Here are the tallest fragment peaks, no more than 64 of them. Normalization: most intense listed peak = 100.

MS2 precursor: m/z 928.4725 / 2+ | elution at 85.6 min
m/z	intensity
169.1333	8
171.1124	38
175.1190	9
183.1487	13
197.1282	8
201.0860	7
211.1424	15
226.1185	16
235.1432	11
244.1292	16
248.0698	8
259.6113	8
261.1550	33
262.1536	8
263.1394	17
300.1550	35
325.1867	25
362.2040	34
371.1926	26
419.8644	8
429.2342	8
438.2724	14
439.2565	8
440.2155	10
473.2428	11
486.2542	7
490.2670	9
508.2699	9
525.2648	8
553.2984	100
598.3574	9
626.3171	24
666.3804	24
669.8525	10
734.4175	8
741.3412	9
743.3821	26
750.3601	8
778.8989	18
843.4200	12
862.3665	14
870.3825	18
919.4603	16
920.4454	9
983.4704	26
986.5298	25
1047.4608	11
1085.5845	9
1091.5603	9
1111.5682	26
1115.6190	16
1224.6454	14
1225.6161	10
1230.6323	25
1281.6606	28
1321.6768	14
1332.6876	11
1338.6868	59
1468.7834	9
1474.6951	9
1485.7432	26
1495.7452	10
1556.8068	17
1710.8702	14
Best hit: GLEAFGGLKLEDTYTNK
Chance of being right: 99%
Theoretical neutral mass: 1854.9363 Da | Error: -3.2 ppm | Matched intensity: 53% | Bonds covered: 14 of 16 | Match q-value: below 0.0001 | Protein match: Hydroxymethylglutaryl-CoA synthase, mitochondrial (HMGCS2, P54868) | Neutral mass: 1854.930 Da | Stretches of unproven order: G1-L2, N16-K17
Peak identities:
171.1124 b2+
201.0860 EA internal
244.1292 y2-NH3+
261.1550 y2+
300.1550 b3+
362.2040 y3+
371.1926 b4+
486.2542 KLED internal
525.2648 y4+
626.3171 y5+
669.8525 y12++
741.3412 y6+
743.3821 y13++
778.8989 y14++
843.4200 y15++
870.3825 y7+
919.4603 p-H2O++
983.4704 y8+
1111.5682 y9+
1115.6190 b11+
1224.6454 y10+
1230.6323 b12+
1281.6606 y11+
1321.6768 y12-NH3+
1338.6868 y12+
1485.7432 y13+
1556.8068 y14+

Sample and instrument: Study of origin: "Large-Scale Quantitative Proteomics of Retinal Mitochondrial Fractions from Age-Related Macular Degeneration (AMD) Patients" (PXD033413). The analysed material came from Homo sapiens. Recorded for this sample: material: retinal pigment epithelium, organelle-enriched fraction; clinical group: no AMD (Minnesota Grading System stage 1). Proteins were digested with trypsin. Data acquired on Orbitrap Fusion Lumos.